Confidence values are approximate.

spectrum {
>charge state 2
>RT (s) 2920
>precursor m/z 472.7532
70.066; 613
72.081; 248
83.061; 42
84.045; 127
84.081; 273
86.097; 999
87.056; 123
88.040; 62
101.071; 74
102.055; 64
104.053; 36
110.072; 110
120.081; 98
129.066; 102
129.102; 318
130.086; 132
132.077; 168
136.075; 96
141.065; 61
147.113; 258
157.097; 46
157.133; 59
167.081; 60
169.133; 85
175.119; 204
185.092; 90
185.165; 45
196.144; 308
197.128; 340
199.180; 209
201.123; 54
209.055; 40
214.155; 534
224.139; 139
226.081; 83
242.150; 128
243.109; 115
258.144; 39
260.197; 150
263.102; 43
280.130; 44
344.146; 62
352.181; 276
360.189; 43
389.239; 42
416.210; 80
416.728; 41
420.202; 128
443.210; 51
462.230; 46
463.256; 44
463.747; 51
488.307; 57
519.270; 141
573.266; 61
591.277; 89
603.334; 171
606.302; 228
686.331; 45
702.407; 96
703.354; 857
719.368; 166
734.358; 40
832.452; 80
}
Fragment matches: 175.119 [y1]; 420.202 [y3]; 519.270 [y4]; 606.302 [y5]; 703.354 [y6]; 352.181 [y6^2]; 242.150 [b2]; 686.331 [y6-NH3]; 224.139 [b2-H2O]; 101.071 [a1]; 214.155 [a2]; 463.747 [parent-H2O^2]; 157.097 [int(PS-CO)]; 167.081 [int(PS-H2O)]; 185.092 [int(PS)]; 258.144 [int(SVA)]; 70.066 [imm. P]; 72.081 [imm. V]; 84.045 [imm. Q-NH3]; 86.097 [imm. L/I]
Call: QLPSVAC(pam)R (prob. 75%)
Neutral mass: 943.492 Da

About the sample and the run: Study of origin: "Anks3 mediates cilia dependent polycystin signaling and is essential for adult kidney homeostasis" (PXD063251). Sample origin: Mus musculus. Recorded for this sample: strain: Pkd1 flox/flox; Pax8rtTA; TetOCre; material: primary kidney cell culture; extract: anti-Anks3 immunoprecipitate, 75 kDa gel band. Enzyme: trypsin. Data acquired on Q Exactive Plus.